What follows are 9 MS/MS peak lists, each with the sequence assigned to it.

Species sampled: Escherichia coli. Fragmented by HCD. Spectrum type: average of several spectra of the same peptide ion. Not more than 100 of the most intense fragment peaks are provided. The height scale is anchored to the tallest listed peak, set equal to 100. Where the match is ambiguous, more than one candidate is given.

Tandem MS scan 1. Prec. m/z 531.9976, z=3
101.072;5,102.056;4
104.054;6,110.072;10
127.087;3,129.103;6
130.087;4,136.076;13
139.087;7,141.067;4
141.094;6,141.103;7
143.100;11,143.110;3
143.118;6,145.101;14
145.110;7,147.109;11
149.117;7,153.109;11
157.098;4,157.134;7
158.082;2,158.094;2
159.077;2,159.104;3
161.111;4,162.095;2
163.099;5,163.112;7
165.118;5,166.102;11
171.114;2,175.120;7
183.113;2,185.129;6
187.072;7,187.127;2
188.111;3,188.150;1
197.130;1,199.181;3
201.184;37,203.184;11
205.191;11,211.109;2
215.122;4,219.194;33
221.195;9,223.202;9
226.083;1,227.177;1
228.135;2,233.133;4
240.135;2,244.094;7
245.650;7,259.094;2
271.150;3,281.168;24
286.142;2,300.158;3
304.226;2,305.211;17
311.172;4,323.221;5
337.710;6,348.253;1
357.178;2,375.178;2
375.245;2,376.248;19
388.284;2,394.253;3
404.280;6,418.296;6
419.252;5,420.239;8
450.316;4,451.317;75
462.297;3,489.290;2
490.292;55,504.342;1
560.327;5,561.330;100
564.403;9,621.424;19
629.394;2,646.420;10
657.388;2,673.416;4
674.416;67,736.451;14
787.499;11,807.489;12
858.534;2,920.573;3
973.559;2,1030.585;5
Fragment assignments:
* 451.32 = y1 +K(itraq8)
* 564.40 = y2 +L
* 621.42 = y3 +G
* 736.45 = y4 +D
* 807.49 = y5 +A
* 920.57 = y6 +L
* 376.25 = b1 +(itraq8)-A
* 490.29 = b2 +N
* 561.33 = b3 +A
* 674.42 = b4 +L
* 787.50 = b5 +L
* 858.53 = b6 +A
* 973.56 = b7 +D
* 1030.59 = b8 +G
* 657.39 = b4-NH3
* 348.25 = a1
* 462.30 = a2
* 646.42 = a4
* 143.12 = int GL-CO
* 157.13 = int AL-CO
* 159.08 = int AD-CO
* 171.11 = int GL
* 185.13 = int AL
* 187.07 = int AD
* 199.18 = int LL-CO
* 227.18 = int LL
* 244.09 = int ADG
* 286.14 = int DGL
* 300.16 = int LAD
* 357.18 = int LADG
* 305.21 = intact tag
Peptide matches:
1) (itraq8)-ANALLADGLK(itraq8), probability 99%
Intensity explained: 52%; Organism: Escherichia coli

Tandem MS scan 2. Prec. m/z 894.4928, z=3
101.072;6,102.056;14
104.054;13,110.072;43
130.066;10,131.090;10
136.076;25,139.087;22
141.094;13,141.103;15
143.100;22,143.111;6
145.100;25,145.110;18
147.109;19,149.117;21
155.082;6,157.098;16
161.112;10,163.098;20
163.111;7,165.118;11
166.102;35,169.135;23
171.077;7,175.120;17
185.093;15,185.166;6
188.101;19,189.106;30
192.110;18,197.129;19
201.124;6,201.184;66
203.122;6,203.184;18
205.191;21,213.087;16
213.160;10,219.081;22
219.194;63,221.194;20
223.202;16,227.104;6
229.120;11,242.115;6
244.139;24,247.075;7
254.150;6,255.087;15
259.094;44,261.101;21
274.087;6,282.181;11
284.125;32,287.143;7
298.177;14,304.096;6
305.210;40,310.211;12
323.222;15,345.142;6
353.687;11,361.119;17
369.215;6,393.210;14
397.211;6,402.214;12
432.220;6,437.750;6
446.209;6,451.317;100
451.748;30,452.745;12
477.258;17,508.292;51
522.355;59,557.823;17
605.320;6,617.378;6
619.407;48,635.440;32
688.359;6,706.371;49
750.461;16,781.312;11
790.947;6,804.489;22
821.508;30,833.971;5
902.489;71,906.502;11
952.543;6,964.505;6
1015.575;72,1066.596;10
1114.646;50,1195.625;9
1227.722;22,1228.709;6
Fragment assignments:
* 451.32 = y1 +K(itraq8)
* 522.36 = y2 +A
* 635.44 = y3 +I
* 750.46 = y4 +D
* 821.51 = y5 +A
* 952.54 = y6 +M
* 1066.60 = y7 +N
* 1195.63 = y8 +E
* 833.97 = y13²⁺
* 477.26 = b2 +(itraq8)-GD
* 605.32 = b3 +Q
* 706.37 = b4 +T
* 902.49 = b6 +PV
* 1015.58 = b7 +L
* 1114.65 = b8 +V
* 1227.72 = b9 +I
* 804.49 = y5-NH3
* 688.36 = b4-H2O
* 298.18 = int TPV
* 310.21 = int PVL
* 345.14 = int DQT
* 101.07 = imm(Q)
* 102.06 = imm(E)
* 104.05 = imm(M)
* 305.21 = intact tag
* 1228.71 = b9+i
Peptide matches:
1) (itraq8)-GDQTPVLVISATENMADIAK(itraq8), probability 99%
Intensity explained: 35%; Organism: Escherichia coli

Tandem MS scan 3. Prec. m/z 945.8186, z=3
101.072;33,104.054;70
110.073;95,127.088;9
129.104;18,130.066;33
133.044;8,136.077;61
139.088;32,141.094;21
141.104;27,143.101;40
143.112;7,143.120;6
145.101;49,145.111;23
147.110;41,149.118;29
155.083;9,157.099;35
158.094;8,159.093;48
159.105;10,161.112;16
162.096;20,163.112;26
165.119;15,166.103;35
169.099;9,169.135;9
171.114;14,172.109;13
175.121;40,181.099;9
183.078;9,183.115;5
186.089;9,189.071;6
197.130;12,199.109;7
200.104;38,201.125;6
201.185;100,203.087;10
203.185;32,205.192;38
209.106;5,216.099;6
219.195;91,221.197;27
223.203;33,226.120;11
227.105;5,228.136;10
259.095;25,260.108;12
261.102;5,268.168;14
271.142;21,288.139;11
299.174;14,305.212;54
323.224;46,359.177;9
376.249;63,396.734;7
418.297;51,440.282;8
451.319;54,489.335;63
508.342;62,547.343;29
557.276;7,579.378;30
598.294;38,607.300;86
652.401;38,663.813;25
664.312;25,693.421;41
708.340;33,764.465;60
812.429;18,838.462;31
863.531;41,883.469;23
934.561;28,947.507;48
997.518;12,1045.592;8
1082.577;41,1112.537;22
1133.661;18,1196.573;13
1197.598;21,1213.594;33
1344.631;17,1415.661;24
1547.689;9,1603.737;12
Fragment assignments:
* 451.32 = y1 +K(itraq8)
* 508.34 = y2 +G
* 579.38 = y3 +A
* 693.42 = y4 +N
* 764.47 = y5 +A
* 863.53 = y6 +V
* 934.56 = y7 +A
* 1133.66 = y9 +AQ
* 376.25 = b1 +(itraq8)-A
* 489.34 = b2 +I
* 652.40 = b3 +Y
* 812.43 = b4 +C(cam)
* 883.47 = b5 +A
* 997.52 = b6 +N
* 1112.54 = b7 +D
* 1213.59 = b8 +T
* 1344.63 = b9 +M
* 1415.66 = b10 +A
* 1603.74 = b12 +MG
* 1045.59 = y8-NH3
* 1196.57 = b8-NH3
* 228.14 = int GVA
* 260.11 = int AMG
* 271.14 = int AQA
* 288.14 = int MGV
* 299.17 = int VAQ
* 359.18 = int AMGV
* 101.07 = imm(Q)
* 104.05 = imm(M)
* 133.04 = imm(C(cam))
* 136.08 = imm(Y)
* 305.21 = intact tag
Peptide matches:
1) (itraq8)-AIYC(cam)ANDTMAMGVAQAVANAGK(itraq8), probability 99%
Intensity explained: 36%; Organism: Escherichia coli

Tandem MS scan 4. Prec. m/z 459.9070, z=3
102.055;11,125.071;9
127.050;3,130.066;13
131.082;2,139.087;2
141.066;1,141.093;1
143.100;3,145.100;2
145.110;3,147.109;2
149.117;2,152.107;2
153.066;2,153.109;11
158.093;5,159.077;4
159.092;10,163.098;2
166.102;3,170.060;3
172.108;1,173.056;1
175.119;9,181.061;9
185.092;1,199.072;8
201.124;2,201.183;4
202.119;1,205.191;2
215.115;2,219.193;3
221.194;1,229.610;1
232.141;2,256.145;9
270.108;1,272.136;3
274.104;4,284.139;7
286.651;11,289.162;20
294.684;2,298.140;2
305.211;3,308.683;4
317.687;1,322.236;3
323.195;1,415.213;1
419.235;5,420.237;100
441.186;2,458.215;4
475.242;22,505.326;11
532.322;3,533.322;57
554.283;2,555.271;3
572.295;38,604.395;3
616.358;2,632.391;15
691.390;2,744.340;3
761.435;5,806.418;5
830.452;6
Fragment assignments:
* 175.12 = y1 +R
* 232.14 = y2 +G
* 289.16 = y3 +G
* 475.24 = y4 +W
* 572.30 = y5 +P
* 286.65 = y5²⁺
* 744.34 = y7 +GD
* 420.24 = b1 +(itraq8)-D
* 533.32 = b2 +L
* 691.39 = b4 +TG
* 806.42 = b5 +D
* 158.09 = y1-NH3
* 215.12 = y2-NH3
* 272.14 = y3-NH3
* 458.22 = y4-NH3
* 229.61 = y4-NH3²⁺
* 555.27 = y5-NH3
* 616.36 = b3-H2O
* 505.33 = a2
* 131.08 = int TG-CO
* 141.07 = int TG-H2O
* 159.08 = int TG
* 173.06 = int GD
* 256.15 = int PW-CO
* 270.11 = int GDP
* 274.10 = int TGD
* 284.14 = int PW
* 159.09 = imm(W)
* 305.21 = intact tag
Peptide matches:
1) (itraq8)-DLTGDPWGGR, probability 99%
Intensity explained: 68%; Organism: Escherichia coli

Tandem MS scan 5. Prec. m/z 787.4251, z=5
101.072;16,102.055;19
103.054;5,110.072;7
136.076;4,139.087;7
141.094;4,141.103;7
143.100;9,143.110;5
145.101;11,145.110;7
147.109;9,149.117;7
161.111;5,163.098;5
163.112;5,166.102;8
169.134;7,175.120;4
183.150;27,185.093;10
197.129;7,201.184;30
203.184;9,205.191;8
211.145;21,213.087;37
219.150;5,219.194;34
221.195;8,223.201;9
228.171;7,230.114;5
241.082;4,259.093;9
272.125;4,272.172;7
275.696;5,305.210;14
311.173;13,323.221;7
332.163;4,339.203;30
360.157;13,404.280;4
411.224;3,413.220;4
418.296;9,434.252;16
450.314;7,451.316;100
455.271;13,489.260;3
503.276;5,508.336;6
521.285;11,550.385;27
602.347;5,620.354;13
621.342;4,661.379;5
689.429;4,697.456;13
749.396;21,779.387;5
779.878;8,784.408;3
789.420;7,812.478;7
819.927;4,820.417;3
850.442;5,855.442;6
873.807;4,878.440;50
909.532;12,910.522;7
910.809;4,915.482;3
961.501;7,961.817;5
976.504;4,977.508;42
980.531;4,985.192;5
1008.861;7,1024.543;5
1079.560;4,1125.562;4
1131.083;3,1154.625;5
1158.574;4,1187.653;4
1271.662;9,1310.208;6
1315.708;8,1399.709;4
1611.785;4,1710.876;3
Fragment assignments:
* 451.32 = y1 +K(itraq8)
* 550.39 = y2 +V
* 275.70 = y2²⁺
* 697.46 = y3 +F
* 812.48 = y4 +D
* 909.53 = y5 +P
* 455.27 = y5²⁺
* 1154.63 = y19²⁺
* 434.25 = b1 +(itraq8)-E
* 521.29 = b2 +S
* 620.35 = b3 +V
* 749.40 = b4 +E
* 878.44 = b5 +E
* 977.51 = b6 +V
* 1187.65 = b8 +PL
* 1315.71 = b9 +Q
* 961.50 = b24³⁺
* 985.19 = b25³⁺ +A
* 1008.86 = b26³⁺ +A
* 1079.56 = b28³⁺ +PD
* 503.28 = b2-H2O
* 602.35 = b3-H2O
* 850.44 = a5
* 311.17 = int PVN
* 339.20 = int PLQ
* 360.16 = int PDF
* 101.07 = imm(Q)
* 102.06 = imm(E)
* 110.07 = imm(H)
* 305.21 = intact tag
* 910.52 = y5+i
Peptide matches:
1) (itraq8)-ESVEEVPLQPVNPHSANRPPVVSDAAPDFVK(itraq8), probability 99%
Intensity explained: 50%; Organism: Escherichia coli

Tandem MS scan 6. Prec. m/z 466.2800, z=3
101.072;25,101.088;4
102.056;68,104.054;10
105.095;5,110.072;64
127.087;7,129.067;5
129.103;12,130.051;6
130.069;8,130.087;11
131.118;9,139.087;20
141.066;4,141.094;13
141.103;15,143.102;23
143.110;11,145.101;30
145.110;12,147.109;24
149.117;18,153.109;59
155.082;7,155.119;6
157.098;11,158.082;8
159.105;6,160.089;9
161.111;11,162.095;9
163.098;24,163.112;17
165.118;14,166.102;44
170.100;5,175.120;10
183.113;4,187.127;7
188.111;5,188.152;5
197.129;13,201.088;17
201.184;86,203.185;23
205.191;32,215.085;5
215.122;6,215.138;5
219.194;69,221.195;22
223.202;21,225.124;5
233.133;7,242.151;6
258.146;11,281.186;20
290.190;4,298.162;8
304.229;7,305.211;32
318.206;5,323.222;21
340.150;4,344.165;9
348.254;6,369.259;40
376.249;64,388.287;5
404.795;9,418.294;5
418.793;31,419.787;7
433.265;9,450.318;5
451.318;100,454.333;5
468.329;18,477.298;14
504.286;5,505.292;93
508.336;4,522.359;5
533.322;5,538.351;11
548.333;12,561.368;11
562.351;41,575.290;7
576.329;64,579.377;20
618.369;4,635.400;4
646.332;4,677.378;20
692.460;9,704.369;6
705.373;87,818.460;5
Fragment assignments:
* 451.32 = y1 +K(itraq8)
* 579.38 = y2 +Q
* 290.19 = y2²⁺
* 692.46 = y3 +L
* 376.25 = b1 +(itraq8)-A
* 505.29 = b2 +E
* 576.33 = b3 +A
* 705.37 = b4 +E
* 818.46 = b5 +L
* 561.37 = y2-H2O
* 562.35 = y2-NH3
* 348.25 = a1
* 477.30 = a2
* 548.33 = a3
* 677.38 = a4
* 101.07 = imm(Q)
* 102.06 = imm(E)
* 305.21 = intact tag
Peptide matches:
1) (itraq8)-AEAELQK(itraq8), probability 99%
Intensity explained: 37%; Organism: Escherichia coli

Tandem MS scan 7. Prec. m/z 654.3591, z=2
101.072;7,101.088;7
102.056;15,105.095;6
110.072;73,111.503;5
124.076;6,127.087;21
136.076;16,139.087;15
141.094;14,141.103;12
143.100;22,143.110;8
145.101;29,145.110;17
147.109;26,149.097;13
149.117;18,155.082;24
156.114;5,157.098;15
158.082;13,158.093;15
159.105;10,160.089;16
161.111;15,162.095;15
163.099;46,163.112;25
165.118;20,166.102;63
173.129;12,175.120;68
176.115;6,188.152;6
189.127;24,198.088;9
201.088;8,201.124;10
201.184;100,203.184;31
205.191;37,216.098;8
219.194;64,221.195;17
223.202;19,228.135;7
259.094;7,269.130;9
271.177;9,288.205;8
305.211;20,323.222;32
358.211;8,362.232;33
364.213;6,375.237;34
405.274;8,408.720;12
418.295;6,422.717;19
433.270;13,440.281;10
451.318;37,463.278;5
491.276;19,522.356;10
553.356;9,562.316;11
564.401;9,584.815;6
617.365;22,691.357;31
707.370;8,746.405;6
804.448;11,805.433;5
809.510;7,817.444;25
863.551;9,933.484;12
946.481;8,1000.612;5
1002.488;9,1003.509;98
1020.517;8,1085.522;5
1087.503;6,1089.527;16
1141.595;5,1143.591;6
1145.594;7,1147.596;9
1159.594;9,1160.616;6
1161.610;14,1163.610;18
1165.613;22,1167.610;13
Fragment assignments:
* 175.12 = y1 +R
* 288.21 = y2 +I
* 375.24 = y3 +S
* 617.37 = y5 +IE
* 746.41 = y6 +E
* 817.44 = y7 +A
* 946.48 = y8 +E
* 362.23 = b1 +(itraq8)-G
* 491.28 = b2 +E
* 562.32 = b3 +A
* 691.36 = b4 +E
* 804.45 = b5 +I
* 933.48 = b6 +E
* 1020.52 = b7 +S
* 158.09 = y1-NH3
* 271.18 = y2-NH3
* 358.21 = y3-NH3
* 463.28 = a2
* 102.06 = imm(E)
* 305.21 = intact tag
Peptide matches:
1) (itraq8)-GEAEIESIR, probability 99%
Intensity explained: 21%; Organism: Escherichia coli

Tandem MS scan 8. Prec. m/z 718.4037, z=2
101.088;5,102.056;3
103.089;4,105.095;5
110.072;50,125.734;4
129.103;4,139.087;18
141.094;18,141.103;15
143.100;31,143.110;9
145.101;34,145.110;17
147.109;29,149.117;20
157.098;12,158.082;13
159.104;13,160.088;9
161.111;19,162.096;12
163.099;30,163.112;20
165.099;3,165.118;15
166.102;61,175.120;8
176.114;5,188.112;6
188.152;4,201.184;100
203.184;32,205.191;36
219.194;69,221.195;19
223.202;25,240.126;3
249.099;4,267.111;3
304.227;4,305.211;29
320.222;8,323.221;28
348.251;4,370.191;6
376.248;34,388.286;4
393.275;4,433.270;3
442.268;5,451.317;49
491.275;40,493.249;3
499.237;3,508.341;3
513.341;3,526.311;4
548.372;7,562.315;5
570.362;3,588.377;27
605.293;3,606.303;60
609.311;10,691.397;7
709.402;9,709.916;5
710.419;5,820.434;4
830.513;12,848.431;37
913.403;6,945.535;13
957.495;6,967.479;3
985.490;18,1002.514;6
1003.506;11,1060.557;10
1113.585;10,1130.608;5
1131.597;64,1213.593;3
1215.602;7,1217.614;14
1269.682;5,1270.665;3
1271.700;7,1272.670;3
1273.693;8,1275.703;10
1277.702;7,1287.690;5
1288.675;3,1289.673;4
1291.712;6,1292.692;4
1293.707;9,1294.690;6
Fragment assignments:
* 451.32 = y1 +K(itraq8)
* 588.38 = y2 +H
* 830.51 = y4 +LE
* 945.54 = y5 +D
* 1060.56 = y6 +D
* 376.25 = b1 +(itraq8)-A
* 491.28 = b2 +D
* 606.30 = b3 +D
* 848.43 = b5 +LE
* 985.49 = b6 +H
* 493.25 = b6²⁺
* 570.36 = y2-H2O
* 967.48 = b6-H2O
* 348.25 = a1
* 820.43 = a5
* 957.50 = a6
* 709.40 = parent-H2O²⁺
* 102.06 = imm(E)
* 110.07 = imm(H)
* 305.21 = intact tag
Peptide matches:
1) (itraq8)-ADDLEHK(itraq8), probability 98%
Intensity explained: 28%; Organism: Escherichia coli

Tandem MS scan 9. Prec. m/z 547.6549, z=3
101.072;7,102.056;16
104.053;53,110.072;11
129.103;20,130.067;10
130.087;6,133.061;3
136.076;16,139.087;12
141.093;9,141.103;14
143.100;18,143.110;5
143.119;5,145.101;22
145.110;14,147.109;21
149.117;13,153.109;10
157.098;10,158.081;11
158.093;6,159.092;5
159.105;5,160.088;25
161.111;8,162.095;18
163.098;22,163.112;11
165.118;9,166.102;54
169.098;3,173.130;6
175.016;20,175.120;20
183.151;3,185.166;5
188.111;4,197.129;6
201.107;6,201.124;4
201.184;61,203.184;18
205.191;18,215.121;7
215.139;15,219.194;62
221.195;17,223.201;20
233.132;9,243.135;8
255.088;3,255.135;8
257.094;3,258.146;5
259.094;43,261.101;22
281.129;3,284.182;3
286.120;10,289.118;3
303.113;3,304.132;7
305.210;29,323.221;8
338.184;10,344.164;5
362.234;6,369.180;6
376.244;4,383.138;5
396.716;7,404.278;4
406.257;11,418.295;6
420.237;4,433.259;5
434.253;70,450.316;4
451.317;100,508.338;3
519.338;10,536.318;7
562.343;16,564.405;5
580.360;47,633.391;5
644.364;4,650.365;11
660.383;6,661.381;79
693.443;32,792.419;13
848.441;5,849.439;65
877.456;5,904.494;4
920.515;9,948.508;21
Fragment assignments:
* 451.32 = y1 +K(itraq8)
* 580.36 = y2 +E
* 693.44 = y3 +L
* 434.25 = b1 +(itraq8)-E
* 661.38 = b3 +LN
* 792.42 = b4 +M
* 849.44 = b5 +G
* 948.51 = b6 +V
* 562.34 = y2-H2O
* 406.26 = a1
* 519.34 = a2
* 633.39 = a3
* 920.52 = a6
* 303.11 = int NMG
* 102.06 = imm(E)
* 104.05 = imm(M)
* 305.21 = intact tag
Peptide matches:
1) (itraq8)-ELNMGVLEK(itraq8), probability 99%
Intensity explained: 38%; Organism: Escherichia coli